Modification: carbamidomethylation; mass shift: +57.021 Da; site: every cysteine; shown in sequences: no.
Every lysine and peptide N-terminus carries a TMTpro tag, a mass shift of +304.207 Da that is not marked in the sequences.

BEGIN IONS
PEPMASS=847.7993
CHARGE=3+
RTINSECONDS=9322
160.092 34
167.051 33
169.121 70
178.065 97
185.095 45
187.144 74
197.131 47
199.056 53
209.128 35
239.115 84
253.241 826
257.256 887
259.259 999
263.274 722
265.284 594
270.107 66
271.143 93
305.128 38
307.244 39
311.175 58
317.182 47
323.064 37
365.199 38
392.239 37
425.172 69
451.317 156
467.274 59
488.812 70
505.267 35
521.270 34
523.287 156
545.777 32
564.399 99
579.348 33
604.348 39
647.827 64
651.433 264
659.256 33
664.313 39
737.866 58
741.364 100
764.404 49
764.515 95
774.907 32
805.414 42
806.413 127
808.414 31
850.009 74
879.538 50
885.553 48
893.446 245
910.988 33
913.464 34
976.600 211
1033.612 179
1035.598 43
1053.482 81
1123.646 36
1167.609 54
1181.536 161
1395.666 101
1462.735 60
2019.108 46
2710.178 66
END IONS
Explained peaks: 451.32 = y(1) +K | 564.40 = y(2) +I | 651.43 = y(3) +S | 764.52 = y(4) +L | 879.54 = y(5) +D | 976.60 = y(6) +P | 488.81 = y(6)++ | 1033.61 = y(7) +G | 2019.11 = y(15) | 392.24 = b(1) +S | 523.29 = b(2) +M | 806.41 = b(4) +PW | 893.45 = b(5) +S | 1053.48 = b(6) +C | 1181.54 = b(7) +Q | 1395.67 = b(9) +LT | 505.27 = b(2)-H2O | 270.11 = int GPD | 659.26 = int PWSCQ
Top candidate: SMPWSCQLTIGPDLSIK (confident)
Elemental formula: C101[13C]14H187N23[15N]4O32S2
Calculated monoisotopic mass: 2540.3628 Da
Intensity explained: 27%
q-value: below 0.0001
Residues the ladder does not order: P3-W4, L8-T9

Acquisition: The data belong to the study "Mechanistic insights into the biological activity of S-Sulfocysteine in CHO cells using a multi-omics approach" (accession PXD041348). The sample under study is from Cricetulus griseus. The sample: run type: fraction series; strain: CHO-K1 GS; material: cells; extract: tryptic peptides, high pH reversed-phase fraction; fraction: fraction 4. The proteins underwent trypsin digestion. MS/MS acquired on timsTOF Pro.